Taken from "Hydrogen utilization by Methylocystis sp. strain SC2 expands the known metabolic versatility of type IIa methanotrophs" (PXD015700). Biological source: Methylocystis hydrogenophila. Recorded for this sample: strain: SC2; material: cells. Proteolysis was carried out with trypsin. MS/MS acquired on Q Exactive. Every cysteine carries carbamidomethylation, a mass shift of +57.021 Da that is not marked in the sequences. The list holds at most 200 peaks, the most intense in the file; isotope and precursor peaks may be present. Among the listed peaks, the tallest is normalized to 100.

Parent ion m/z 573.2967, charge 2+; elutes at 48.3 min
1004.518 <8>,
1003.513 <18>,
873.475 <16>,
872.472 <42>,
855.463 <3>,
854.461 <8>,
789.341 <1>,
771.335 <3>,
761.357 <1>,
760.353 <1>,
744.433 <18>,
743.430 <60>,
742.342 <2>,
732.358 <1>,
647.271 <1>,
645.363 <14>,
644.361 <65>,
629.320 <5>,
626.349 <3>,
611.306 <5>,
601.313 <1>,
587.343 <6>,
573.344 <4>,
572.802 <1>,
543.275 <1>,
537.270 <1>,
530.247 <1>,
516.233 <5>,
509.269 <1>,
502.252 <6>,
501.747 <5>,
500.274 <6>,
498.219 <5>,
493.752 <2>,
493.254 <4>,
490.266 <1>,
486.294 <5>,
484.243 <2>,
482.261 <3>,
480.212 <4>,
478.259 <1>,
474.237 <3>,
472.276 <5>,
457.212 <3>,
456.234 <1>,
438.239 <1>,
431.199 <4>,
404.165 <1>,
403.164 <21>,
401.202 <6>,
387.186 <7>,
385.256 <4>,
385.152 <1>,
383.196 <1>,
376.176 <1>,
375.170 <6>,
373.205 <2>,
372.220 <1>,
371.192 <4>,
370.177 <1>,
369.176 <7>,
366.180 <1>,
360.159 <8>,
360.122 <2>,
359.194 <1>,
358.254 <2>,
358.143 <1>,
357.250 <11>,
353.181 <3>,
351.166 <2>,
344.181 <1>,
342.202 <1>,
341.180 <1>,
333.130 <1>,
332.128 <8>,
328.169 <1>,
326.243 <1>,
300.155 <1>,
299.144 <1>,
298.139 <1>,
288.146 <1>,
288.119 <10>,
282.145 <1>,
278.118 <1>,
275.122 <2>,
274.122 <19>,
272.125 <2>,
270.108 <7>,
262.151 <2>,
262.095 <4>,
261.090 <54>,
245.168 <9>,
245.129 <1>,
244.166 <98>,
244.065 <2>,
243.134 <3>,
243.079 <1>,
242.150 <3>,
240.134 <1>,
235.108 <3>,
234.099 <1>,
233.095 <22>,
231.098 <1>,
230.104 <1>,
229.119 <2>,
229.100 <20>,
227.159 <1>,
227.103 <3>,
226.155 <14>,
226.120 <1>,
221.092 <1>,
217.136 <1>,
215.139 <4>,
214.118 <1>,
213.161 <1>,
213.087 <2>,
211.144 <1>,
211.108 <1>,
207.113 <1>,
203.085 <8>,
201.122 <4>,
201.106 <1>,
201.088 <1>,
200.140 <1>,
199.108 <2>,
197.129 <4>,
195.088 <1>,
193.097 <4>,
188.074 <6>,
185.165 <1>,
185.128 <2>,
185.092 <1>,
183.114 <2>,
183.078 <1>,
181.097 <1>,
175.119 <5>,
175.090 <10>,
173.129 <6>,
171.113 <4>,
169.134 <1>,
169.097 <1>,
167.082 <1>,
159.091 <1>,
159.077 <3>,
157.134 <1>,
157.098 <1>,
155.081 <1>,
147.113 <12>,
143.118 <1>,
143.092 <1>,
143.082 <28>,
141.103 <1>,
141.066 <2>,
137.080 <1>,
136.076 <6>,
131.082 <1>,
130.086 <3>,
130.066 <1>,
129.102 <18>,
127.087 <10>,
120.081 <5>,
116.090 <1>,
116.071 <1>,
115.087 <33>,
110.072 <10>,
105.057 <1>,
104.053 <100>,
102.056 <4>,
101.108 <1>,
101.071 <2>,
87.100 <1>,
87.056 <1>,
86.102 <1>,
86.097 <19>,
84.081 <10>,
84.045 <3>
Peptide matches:
* AAMEVGTEIPK, confident
Calculated monoisotopic mass: 1144.5798 Da
Precursor mass error: -0.8 ppm
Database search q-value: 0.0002
Measured neutral mass: 1144.579 Da
Fragment annotation: imm. M at 104.053, y2 at 244.166, y6 at 644.361, y7 at 743.430, internal ME at 261.090, y8 at 872.472, a2 at 115.087, b2 at 143.082, internal ME-CO at 233.095, b4 at 403.164, imm. L/I at 86.097, b3 at 274.122, y1-H2O at 129.102, y9 at 1003.513, y7 iso1 at 744.433, y8 iso1 at 873.475, y6 iso1 at 645.363, y2-H2O at 226.155, y1 at 147.113, y3 at 357.250, imm. K-NH3 at 84.081, internal AM-CO at 175.090, internal GTE at 288.119, y2 iso1 at 245.168, internal AM at 203.085, y8-H2O at 854.461, internal AME at 332.128, internal MEV at 360.159, y9 iso1 at 1004.518, internal GTE-H2O at 270.108, internal EVGT at 387.186, internal GTEI at 401.202, a4 at 375.170, y5 at 587.343, y4 at 486.294, internal EI-CO at 215.139, imm. E at 102.056, internal EV-CO at 201.122, internal AMEV at 431.199, internal ME iso1 at 262.095, y9-H2O^2+ at 493.254, y1-NH3 at 130.086, internal EI at 243.134, y8-H2O iso1 at 855.463, y6-H2O at 626.349, internal GT at 159.077, b8-H2O at 771.335, imm. E-H2O at 84.045, y9-H2O^2+ iso1 at 493.752, internal GT-H2O at 141.066, y3 iso1 at 358.254, internal TE-H2O at 213.087, b3 iso1 at 275.122, internal EV at 229.119, imm. L/I iso1 at 87.100, y2-H2O iso1 at 227.159, b4-H2O at 385.152, b8 at 789.341, y7^2+ at 372.220, internal ME-CO iso1 at 234.099, imm. M iso1 at 105.057, internal EV-H2O at 211.108, b4 iso1 at 404.165, internal TEI at 344.181, internal ME-H2O at 243.079, a4 iso1 at 376.176, internal GT-CO at 131.082, internal IP at 211.144, a2 iso1 at 116.090, internal TE at 231.098, internal AME iso1 at 333.130, imm. K at 101.108, internal VG at 157.098